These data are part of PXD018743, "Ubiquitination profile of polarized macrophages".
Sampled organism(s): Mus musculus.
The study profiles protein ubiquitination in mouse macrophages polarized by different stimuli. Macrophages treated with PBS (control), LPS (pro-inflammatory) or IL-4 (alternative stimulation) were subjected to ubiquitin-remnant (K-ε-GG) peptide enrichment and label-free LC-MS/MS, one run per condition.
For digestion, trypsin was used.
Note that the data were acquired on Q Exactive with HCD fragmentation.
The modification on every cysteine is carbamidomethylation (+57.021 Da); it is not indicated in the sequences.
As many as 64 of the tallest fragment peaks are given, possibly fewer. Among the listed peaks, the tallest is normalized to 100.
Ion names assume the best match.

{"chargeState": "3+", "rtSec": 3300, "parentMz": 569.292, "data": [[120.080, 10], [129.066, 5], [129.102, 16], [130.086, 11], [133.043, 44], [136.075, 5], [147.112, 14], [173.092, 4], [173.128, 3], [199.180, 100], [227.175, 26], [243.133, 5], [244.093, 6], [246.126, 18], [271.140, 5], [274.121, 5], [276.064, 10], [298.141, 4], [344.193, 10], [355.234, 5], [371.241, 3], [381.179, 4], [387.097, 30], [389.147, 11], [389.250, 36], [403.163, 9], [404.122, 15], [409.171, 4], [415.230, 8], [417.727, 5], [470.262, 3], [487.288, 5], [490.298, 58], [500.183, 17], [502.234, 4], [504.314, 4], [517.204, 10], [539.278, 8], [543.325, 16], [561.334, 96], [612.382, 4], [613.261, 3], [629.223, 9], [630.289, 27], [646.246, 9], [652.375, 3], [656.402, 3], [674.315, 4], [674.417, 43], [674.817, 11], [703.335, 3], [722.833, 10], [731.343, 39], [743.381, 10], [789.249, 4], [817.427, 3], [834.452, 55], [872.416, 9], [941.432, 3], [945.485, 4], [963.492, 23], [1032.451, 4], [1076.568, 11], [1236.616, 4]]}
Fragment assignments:
ion	m/z
y1	147.112
y2	389.250
y3	490.298
y4	561.334
y5	674.417
y6	834.452
y6^2	417.727
y7	963.492
y8	1076.568
y9	1236.616
b2	227.175
b3	355.234
b4	470.262
b5	630.289
b6	743.381
b7	872.416
b8	1032.451
y1-H2O	129.102
y1-NH3	130.086
y2-H2O	371.241
y4-H2O	543.325
y5-H2O	656.402
y6-NH3	817.427
y7-H2O	945.485
y11-H2O^2	731.343
b5-NH3	613.261
a2	199.180
int AT	173.092
int LE	243.133
int QD	244.093
int CL-CO	246.126
int CL	274.121
int DC	276.064
int TK(gg)	344.193
int DCL	389.147
int CLE	403.163
int QDC	404.122
int ATK(gg)	415.230
int IQDC	517.204
imm. C(cam)	133.043
Candidate: LIQDCLECLATK(gg)K [0.99]
Modified residues: a diglycine remnant of ubiquitin on K12
Chemical formula: C71H124N20O24S2
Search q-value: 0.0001
Protein's organism: Mus musculus
Stretches of unproven order: none